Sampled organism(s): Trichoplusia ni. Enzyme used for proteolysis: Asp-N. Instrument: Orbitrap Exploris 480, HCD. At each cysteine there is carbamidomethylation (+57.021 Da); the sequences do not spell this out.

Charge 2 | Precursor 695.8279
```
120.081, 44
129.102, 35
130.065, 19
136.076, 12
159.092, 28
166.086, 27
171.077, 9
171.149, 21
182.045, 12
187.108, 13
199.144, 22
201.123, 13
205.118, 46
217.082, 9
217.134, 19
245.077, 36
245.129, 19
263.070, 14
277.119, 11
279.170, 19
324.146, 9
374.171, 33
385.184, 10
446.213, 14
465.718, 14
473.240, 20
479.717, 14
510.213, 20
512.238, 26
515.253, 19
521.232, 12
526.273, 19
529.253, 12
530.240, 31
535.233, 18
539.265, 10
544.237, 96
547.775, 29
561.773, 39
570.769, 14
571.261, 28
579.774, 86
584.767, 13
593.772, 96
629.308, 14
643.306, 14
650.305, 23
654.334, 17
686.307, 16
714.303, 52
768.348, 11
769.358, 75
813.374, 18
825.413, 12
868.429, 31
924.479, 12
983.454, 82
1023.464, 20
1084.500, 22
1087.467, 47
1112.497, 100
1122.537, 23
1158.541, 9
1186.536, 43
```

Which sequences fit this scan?
DM[Oxidation]KHWPFEVVS
Match confidence: 99%

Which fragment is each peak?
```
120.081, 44 immonium F
129.102, 35 none
130.065, 19 none
136.076, 12 none
159.092, 28 immonium W
166.086, 27 none
171.077, 9 none
171.149, 21 none
182.045, 12 none
187.108, 13 y2-H2O
199.144, 22 none
201.123, 13 none
205.118, 46 y2
217.082, 9 none
217.134, 19 none
245.077, 36 none
245.129, 19 none
263.070, 14 b2
277.119, 11 none
279.170, 19 none
324.146, 9 none
374.171, 33 internal PFE
385.184, 10 none
446.213, 14 none
465.718, 14 none
473.240, 20 internal PFEV
479.717, 14 b7++
510.213, 20 b4-H2O
512.238, 26 none
515.253, 19 none
521.232, 12 none
526.273, 19 none
529.253, 12 none
530.240, 31 none
535.233, 18 b8-H2O++
539.265, 10 none
544.237, 96 b8++
547.775, 29 none
561.773, 39 none
570.769, 14 none
571.261, 28 none
579.774, 86 none
584.767, 13 b9-H2O++
593.772, 96 b9++
629.308, 14 y10-H2O++
643.306, 14 b10++
650.305, 23 b5-CH4SO
654.334, 17 none
686.307, 16 a5
714.303, 52 b5
768.348, 11 none
769.358, 75 none
813.374, 18 none
825.413, 12 none
868.429, 31 none
924.479, 12 none
983.454, 82 none
1023.464, 20 b8-CH4SO
1084.500, 22 none
1087.467, 47 b8
1112.497, 100 none
1122.537, 23 b9-CH4SO
1158.541, 9 a9
1186.536, 43 b9
```